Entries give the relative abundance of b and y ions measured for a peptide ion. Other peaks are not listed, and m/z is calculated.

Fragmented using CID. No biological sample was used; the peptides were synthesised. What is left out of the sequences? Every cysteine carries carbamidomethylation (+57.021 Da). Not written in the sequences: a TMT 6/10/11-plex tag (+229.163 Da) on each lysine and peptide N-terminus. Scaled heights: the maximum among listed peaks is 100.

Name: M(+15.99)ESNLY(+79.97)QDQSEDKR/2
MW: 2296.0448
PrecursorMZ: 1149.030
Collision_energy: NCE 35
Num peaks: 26
377.206 2 b1
506.248 10 b2
532.377 100 y2
593.280 2 b3
647.404 8 y3
707.323 3 b4
776.446 3 y4
820.407 9 b5
863.478 10 y5
896.409 4 y12++
991.537 70 y6
1061.974 5 b13++
1063.437 9 b6
1106.564 8 y7
1191.495 3 b7
1234.623 5 y8
1306.522 43 b8
1434.581 6 b9
1477.652 4 y9
1521.613 1 b10
1590.736 3 y10
1650.656 5 b11
1704.779 2 y11
1765.682 48 b12
1791.811 8 y12
1920.854 2 y13

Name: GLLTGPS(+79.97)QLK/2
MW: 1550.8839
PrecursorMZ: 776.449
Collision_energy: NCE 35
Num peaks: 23
287.192 16 b1
376.276 100 y1
400.276 43 b2
441.238 1 y5++
469.749 3 y6++
489.360 34 y2
513.360 71 b3
520.273 1 y7++
576.815 5 y8++
614.407 73 b4
617.418 71 y3
633.357 3 y9++
671.429 45 b5
768.482 86 b6
784.417 25 y4
881.469 20 y5
935.480 15 b7
938.491 46 y6
1039.539 25 y7
1063.539 10 b8
1152.623 10 y8
1176.623 24 b9
1265.707 1 y9

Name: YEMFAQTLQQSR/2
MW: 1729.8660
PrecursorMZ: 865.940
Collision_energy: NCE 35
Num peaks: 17
393.234 43 b1
518.268 14 y4
522.276 100 b2
631.352 14 y5
653.317 71 b3
732.400 43 y6
800.385 86 b4
871.422 29 b5
931.496 71 y8
999.481 57 b6
1078.564 71 y9
1100.528 43 b7
1209.604 86 y10
1213.612 14 b8
1338.647 57 y11
1341.671 29 b9
1556.762 14 b11

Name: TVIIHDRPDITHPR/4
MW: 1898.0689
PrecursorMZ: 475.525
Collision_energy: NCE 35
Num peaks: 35
175.119 2 y1
205.119 3 y3++
255.643 3 y4++
272.172 12 y2
312.185 5 y5++
331.218 3 b1
369.698 1 y6++
397.260 6 b5++
409.231 13 y3
418.225 2 y7++
426.245 56 b9+++
430.286 20 b2
452.909 20 y11+++
454.774 3 b6++
463.940 17 b10+++
490.604 3 y12+++
496.275 10 y8++
497.622 10 b11+++
510.278 6 y4
523.627 1 y13+++
532.824 4 b7++
543.370 53 b3
553.789 34 y9++
575.660 1 b13+++
581.351 7 b8++
622.318 100 y10++
623.362 28 y5
638.864 20 b9++
656.454 20 b4
678.860 14 y11++
695.406 4 b10++
735.402 2 y12++
738.389 2 y6
745.930 4 b11++
835.442 1 y7

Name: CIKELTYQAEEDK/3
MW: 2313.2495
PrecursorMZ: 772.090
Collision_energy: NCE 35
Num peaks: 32
375.198 3 y4++
376.276 64 y1
390.201 9 b1
430.775 9 b3++
474.745 4 y6++
491.303 22 y2
495.296 59 b4++
503.285 5 b2
551.838 48 b5++
602.362 51 b6++
620.345 36 y3
663.343 2 y9++
683.894 38 b7++
747.923 100 b8++
749.388 51 y4
783.442 1 b9++
820.425 65 y5
847.963 35 b10++
860.543 2 b3
912.484 21 b11++
948.484 19 y6
963.035 8 y12++
969.998 52 b12++
989.585 4 b4
1102.669 7 b5
1111.547 21 y7
1203.717 5 b6
1212.595 16 y8
1325.679 7 y9
1366.781 4 b7
1454.721 3 y10
1494.839 2 b8

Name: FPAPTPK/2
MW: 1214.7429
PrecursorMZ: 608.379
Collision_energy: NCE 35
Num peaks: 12
336.218 3 y4++
376.276 6 y1
377.239 65 b1
420.263 3 y6++
473.328 35 y2
474.291 8 b2
545.328 17 b3
671.429 32 y4
742.466 5 y5
743.429 9 b5
839.519 100 y6
840.482 40 b6

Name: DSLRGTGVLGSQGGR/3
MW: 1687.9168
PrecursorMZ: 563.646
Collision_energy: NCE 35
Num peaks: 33
175.119 3 y1
289.162 3 y3
337.683 7 y7++
345.197 27 b1
351.211 29 b4++
379.722 5 b5++
387.217 2 y8++
415.728 5 y9++
417.220 8 y4
430.245 6 b6++
432.229 10 b2
458.756 11 b7++
466.251 1 y10++
494.762 20 y11++
504.252 12 y5
508.290 38 b8++
545.313 22 b3
561.274 1 y6
593.343 25 b10++
629.355 3 y13++
636.859 25 b11++
672.871 100 y14++
674.358 56 y7
701.414 44 b4
729.399 13 b13++
758.436 50 b5
773.426 8 y8
830.448 11 y9
859.484 1 b6
916.505 1 b7
931.496 2 y10
988.517 21 y11
1015.573 3 b8

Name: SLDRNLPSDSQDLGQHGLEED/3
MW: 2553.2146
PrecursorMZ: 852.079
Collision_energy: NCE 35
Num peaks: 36
317.202 1 b1
351.211 1 b4++
408.232 1 b5++
430.286 1 b2
464.774 4 b6++
505.214 1 y4
513.301 1 b7++
545.313 13 b3
556.746 2 y10++
556.817 2 b8++
562.235 2 y5
614.330 100 b9++
657.846 4 b10++
664.292 2 y12++
699.294 19 y6
701.414 2 b4
721.875 50 b11++
765.321 71 y14++
779.389 99 b12++
813.848 23 y15++
815.457 3 b5
827.353 5 y7
835.931 17 b13++
864.442 16 b14++
884.374 8 y8
928.541 70 b6
997.458 46 y9
1005.462 7 y18++
1025.594 8 b7
1082.053 5 b18++
1112.485 6 y10
1146.574 2 b19++
1227.653 3 b9
1327.576 16 y12
1557.771 1 b12
1626.688 2 y15

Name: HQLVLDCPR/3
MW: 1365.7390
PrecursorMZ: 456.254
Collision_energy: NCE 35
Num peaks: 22
175.119 3 y1
184.118 1 b1++
248.147 36 b2++
272.172 4 y2
304.690 100 b3++
330.660 9 y5++
354.224 93 b4++
367.229 20 b1
380.195 7 y6++
410.766 14 b5++
432.202 20 y3
436.737 3 y7++
468.279 12 b6++
495.288 24 b2
500.766 2 y8++
547.229 37 y4
548.295 12 b7++
608.372 21 b3
660.313 79 y5
707.440 10 b4
759.382 33 y6
872.466 3 y7

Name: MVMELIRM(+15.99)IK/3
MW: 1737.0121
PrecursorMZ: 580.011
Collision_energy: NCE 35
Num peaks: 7
376.276 67 y1
489.360 33 y2
509.836 100 y6++
551.819 67 b7++
720.362 100 b4
792.496 67 y4
833.446 33 b5